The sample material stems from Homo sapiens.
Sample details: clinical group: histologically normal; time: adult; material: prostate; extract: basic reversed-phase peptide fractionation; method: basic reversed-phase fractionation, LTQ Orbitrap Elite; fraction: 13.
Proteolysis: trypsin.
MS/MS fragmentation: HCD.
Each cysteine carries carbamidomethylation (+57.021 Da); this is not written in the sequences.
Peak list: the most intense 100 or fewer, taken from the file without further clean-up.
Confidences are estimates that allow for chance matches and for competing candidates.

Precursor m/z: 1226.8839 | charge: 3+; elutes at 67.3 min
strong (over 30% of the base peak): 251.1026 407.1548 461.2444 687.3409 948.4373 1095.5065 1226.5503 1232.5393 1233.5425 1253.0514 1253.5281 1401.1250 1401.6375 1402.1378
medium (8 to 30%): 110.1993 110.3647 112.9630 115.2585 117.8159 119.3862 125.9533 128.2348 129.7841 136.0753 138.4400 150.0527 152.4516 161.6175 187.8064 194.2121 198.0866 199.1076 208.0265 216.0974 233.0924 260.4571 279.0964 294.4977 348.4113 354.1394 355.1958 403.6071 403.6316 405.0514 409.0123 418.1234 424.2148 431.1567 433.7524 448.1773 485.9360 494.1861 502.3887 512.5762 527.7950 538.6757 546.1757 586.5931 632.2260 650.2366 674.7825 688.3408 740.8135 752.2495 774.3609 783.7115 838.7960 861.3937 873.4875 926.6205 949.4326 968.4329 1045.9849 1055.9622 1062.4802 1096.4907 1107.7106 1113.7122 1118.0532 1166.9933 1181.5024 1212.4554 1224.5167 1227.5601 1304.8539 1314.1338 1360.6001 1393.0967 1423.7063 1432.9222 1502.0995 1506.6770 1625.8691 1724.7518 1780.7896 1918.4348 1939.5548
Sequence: N[Deamidated]YQSSSPLPTVGSSYSSPDYSLQHFSSSPESQAR [85%]; else anything else [15%]
Calculated monoisotopic mass: 3677.6394 Da
Matched intensity: 44%
Backbone bonds with an ion: 13 of 33
Taxon: Homo sapiens
Order not shown by the fragments: N1-Y2, S5-L8, P9-S17, P18-L22, P29-E30, S31-R34
Annotated peaks: immonium Y (136.0753), a2 (251.1026), b2 (279.0964), int. PTVG (355.1958), b3 (407.1548), y4 (461.2444), b4 (494.1861), b6-H2O (650.2366), y6 (687.3409), y6 13C (688.3408), y7 (774.3609), y8 (861.3937), y9 (948.4373), y9 13C (949.4326), y17^2 (968.4329), y10 (1095.5065), y11 (1232.5393), y11 13C (1233.5425), y12 (1360.6001), y26^2 (1401.1250), y26^2 13C (1401.6375), y26^2 13C2 (1402.1378)